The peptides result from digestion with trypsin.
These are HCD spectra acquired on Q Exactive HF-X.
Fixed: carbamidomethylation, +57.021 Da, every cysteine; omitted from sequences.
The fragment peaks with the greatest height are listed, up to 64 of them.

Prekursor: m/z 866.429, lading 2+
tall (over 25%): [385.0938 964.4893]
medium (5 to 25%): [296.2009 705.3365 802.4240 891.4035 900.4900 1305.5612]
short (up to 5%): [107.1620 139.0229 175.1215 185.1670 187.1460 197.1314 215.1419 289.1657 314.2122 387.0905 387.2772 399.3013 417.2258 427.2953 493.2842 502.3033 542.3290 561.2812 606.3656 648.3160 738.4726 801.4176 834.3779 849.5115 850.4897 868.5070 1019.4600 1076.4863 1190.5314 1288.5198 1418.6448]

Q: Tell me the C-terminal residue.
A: Arginine, written R.

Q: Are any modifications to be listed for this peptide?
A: None to report.

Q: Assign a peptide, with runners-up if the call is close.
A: ITVIDNGQGEGSGSGANR (0.99)

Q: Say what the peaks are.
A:
175.1215: y1
187.1460: a2
197.1314: b2-H2O
215.1419: b2
289.1657: y2
296.2009: b3-H2O
314.2122: b3
399.3013: a4
417.2258: y4
427.2953: b4
542.3290: b5
561.2812: y6
648.3160: y7
705.3365: y8
834.3779: y9
891.4035: y10
1019.4600: y11
1076.4863: y12
1190.5314: y13
1305.5612: y14
1418.6448: y15

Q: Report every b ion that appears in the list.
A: b2, b3, b4 and b5.